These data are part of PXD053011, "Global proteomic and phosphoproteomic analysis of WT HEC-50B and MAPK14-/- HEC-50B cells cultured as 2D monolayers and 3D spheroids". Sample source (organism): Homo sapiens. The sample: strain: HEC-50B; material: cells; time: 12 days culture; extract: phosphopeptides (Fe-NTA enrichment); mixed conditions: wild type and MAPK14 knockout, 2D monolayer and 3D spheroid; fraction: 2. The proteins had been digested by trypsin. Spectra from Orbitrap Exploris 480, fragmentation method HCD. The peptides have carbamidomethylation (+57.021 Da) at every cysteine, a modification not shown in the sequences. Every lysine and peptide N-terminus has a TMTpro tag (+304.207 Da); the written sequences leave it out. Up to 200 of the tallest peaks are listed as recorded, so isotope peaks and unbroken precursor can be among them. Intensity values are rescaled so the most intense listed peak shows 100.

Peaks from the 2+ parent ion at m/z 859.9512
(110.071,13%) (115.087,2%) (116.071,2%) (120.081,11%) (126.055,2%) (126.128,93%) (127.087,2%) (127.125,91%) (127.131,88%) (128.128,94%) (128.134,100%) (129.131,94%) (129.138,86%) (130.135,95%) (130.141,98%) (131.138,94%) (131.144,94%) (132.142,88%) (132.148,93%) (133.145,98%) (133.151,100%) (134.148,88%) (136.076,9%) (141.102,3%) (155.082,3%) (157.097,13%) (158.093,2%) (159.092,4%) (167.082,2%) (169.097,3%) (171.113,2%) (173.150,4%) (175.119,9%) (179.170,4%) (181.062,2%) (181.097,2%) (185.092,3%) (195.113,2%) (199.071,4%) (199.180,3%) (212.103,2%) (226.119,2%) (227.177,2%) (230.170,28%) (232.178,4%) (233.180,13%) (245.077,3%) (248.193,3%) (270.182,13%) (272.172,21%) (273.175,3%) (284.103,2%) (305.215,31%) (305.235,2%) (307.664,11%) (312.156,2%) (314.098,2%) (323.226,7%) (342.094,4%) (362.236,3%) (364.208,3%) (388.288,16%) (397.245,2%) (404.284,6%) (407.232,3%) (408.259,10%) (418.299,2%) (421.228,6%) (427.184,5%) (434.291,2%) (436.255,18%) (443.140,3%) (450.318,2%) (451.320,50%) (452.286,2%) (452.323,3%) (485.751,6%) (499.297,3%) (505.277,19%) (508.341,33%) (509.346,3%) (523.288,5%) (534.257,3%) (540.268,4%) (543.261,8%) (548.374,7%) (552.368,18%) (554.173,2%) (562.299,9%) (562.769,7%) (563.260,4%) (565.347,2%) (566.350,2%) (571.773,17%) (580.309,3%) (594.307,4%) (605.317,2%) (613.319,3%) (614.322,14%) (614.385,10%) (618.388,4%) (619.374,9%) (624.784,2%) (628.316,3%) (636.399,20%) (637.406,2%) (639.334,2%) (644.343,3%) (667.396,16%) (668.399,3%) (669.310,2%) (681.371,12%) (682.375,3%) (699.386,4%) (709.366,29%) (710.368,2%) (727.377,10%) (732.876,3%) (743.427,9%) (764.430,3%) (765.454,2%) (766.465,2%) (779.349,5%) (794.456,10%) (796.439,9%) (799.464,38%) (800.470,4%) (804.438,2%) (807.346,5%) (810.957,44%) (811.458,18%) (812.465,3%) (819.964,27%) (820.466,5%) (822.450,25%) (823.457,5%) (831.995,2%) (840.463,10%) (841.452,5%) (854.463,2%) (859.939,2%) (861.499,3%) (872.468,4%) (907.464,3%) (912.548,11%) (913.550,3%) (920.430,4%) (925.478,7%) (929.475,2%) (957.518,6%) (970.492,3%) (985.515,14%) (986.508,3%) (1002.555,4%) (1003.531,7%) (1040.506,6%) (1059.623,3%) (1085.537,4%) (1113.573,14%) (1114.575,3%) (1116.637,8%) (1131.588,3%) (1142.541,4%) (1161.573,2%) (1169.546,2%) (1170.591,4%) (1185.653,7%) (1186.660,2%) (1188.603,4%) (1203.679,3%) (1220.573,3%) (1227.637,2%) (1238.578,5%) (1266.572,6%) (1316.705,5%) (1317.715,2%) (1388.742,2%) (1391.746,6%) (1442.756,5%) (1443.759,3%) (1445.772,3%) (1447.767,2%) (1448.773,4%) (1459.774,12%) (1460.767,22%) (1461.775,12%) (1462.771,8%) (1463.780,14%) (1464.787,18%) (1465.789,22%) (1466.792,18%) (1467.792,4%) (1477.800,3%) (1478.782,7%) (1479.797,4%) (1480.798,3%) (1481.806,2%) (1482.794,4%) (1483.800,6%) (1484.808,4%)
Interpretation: MS(ph)GFIYQGK (0.90)
Modifications: phosphorylation on S2
Formula: C63[13C]14H122N13[15N]4O22PS
Error: +6.9 ppm
Cleavages seen: 8 of 8
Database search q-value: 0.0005
Fragment matches:
120.08,immonium F
126.13,reporter
127.13,reporter
127.13,reporter
128.13,reporter
128.13,reporter
129.13,reporter
129.14,reporter
130.14,reporter
130.14,reporter
131.14,reporter
131.14,reporter
132.14,reporter
132.15,reporter
133.15,reporter
133.15,reporter
134.15,reporter
136.08,immonium Y
305.22,tag ion
408.26,a1
434.29,y1-17
436.26,b1
451.32,y1
452.32,y1 13C
505.28,b2-98
508.34,y2
509.35,y2 13C
562.30,b3-98
618.39,y3-18
619.37,y3-17
636.40,y3
637.41,y3 13C
709.37,b4-98
710.37,b4-98 13C
779.35,a4
799.46,y4
800.47,y4 13C
807.35,b4
810.96,precursor-98^2
811.46,precursor-98^2 13C
822.45,b5-98
823.46,b5-98 13C
912.55,y5
913.55,y5 13C
920.43,b5
985.52,b6-98
1059.62,y6
1113.57,b7-98
1114.58,b7-98 13C
1116.64,y7
1170.59,b8-98
1185.65,y8-98
1186.66,y8-98 13C